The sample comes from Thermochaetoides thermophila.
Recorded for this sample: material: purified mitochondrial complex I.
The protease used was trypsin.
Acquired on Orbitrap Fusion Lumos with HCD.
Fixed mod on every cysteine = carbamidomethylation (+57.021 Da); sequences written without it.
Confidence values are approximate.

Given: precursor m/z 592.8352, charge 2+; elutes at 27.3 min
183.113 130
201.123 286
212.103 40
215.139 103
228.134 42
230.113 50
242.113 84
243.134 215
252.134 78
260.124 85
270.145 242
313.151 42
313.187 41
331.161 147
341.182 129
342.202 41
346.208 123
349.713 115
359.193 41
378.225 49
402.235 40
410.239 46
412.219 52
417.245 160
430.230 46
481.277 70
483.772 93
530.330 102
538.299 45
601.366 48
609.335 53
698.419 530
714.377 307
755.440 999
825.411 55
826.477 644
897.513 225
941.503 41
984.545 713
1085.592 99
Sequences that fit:
#1 VTSAAGPALAGAAK 99%
Mods: none | Elemental formula: C51H89N15O17 | Theoretical neutral mass: 1183.6561 Da | Precursor mass error: -0.2 ppm | Share of listed intensity explained: 84% | Cleavages seen: 10 of 13 | Neutral mass: 1183.656 Da
Peak assignments:
183.113 130 b2-H2O+
201.123 286 b2+
212.103 40 internal SAA-H2O
215.139 103 ?
228.134 42 ?
230.113 50 internal SAA
242.113 84 internal TSA-H2O
243.134 215 ?
252.134 78 ?
260.124 85 internal TSA
270.145 242 b3-H2O+
313.151 42 ?
313.187 41 internal ALAG
331.161 147 internal TSAA
341.182 129 b4-H2O+
342.202 41 ?
346.208 123 y4+
349.713 115 y8++
359.193 41 b4+
378.225 49 y9++
402.235 40 a5+
410.239 46 internal PALAG
412.219 52 b5-H2O+
417.245 160 y5+
430.230 46 b5+
481.277 70 internal PALAGA
483.772 93 y12-H2O++
530.330 102 y6+
538.299 45 ?
601.366 48 y7+
609.335 53 ?
698.419 530 y8+
714.377 307 ?
755.440 999 y9+
825.411 55 ?
826.477 644 y10+
897.513 225 y11+
941.503 41 ?
984.545 713 y12+
1085.592 99 y13+